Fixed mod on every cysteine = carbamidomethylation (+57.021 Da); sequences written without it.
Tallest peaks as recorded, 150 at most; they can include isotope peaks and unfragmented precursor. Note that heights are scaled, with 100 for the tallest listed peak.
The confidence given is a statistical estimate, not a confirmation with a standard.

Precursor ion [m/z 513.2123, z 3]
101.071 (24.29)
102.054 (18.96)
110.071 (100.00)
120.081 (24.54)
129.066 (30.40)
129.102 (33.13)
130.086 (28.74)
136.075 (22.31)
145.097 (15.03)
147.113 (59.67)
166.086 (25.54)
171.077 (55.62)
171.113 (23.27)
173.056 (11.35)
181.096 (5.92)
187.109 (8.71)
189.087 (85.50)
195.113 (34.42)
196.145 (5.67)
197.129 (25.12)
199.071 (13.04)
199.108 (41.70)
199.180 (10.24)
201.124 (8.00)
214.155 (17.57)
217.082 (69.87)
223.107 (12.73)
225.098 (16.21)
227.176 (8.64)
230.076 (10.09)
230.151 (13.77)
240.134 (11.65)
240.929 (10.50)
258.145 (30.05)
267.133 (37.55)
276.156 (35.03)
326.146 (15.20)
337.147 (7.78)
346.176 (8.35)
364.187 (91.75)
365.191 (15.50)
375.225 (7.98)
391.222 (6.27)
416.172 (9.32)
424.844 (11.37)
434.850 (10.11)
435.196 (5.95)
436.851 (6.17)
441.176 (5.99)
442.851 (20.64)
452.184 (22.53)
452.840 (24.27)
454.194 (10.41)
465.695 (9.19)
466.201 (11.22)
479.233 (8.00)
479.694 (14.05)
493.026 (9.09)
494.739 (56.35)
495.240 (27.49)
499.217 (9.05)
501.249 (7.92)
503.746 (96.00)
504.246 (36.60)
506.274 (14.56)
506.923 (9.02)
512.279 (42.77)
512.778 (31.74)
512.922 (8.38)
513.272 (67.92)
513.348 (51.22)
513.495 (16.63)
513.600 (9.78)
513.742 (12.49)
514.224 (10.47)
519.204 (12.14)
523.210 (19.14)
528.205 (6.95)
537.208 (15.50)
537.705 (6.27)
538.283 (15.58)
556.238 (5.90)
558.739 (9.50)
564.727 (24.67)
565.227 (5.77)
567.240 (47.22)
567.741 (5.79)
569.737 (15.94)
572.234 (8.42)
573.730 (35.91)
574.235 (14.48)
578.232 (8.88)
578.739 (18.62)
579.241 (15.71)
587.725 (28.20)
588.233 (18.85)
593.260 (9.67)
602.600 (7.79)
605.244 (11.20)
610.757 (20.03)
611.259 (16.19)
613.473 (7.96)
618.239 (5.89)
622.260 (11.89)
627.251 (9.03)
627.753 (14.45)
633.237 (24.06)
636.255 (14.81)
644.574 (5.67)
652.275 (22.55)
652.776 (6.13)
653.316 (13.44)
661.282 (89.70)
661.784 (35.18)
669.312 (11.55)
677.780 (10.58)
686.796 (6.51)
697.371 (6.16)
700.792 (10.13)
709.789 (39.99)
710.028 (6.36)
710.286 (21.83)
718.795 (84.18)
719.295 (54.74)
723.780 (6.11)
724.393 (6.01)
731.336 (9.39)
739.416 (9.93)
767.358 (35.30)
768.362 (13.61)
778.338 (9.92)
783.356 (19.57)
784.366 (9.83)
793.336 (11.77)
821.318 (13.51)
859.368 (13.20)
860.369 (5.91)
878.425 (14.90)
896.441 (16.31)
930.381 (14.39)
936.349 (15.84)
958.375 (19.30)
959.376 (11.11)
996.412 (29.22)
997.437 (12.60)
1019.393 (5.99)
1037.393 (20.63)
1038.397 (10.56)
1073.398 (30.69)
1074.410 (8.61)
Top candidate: TDTSHHDQDHPTF
Estimated probability: 99%
Lower-ranked matches: none
PTMs: none
Theoretical neutral mass: 1536.6229 Da
Precursor mass error: -5.1 ppm
Neutral mass: 1536.615 Da
Residues whose order the peaks leave open: H6-D9
Fragment annotation:
110.07,immonium H
364.19,y(3)
661.28,y(11) 2+
189.09,a(2)
718.80,y(12) 2+
217.08,b(2)
719.30,y(12) 2+ isotope
567.24,y(9) 2+
709.79,y(12)-H2O 2+
267.13,y(2)
661.78,y(11) 2+ isotope
996.41,y(8)
587.73,b(10) 2+
166.09,y(1)
120.08,immonium F
101.07,immonium Q
652.28,y(11)-H2O 2+
710.29,y(12)-H2O 2+ isotope
1037.39,b(9)
610.76,y(10) 2+
611.26,y(10) 2+ isotope
365.19,y(3) isotope
326.15,internal TSH
636.26,b(11) 2+
199.07,b(2)-H2O
519.20,b(9) 2+
677.78,b(12)-H2O 2+
1038.40,b(9) isotope
627.25,b(11)-H2O 2+
346.18,y(3)-H2O
501.25,y(4)
652.78,y(11)-H2O 2+ isotope
441.18,internal DTSH
567.74,y(9) 2+ isotope

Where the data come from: Taxon: Homo sapiens. Precursor fragmentation: HCD.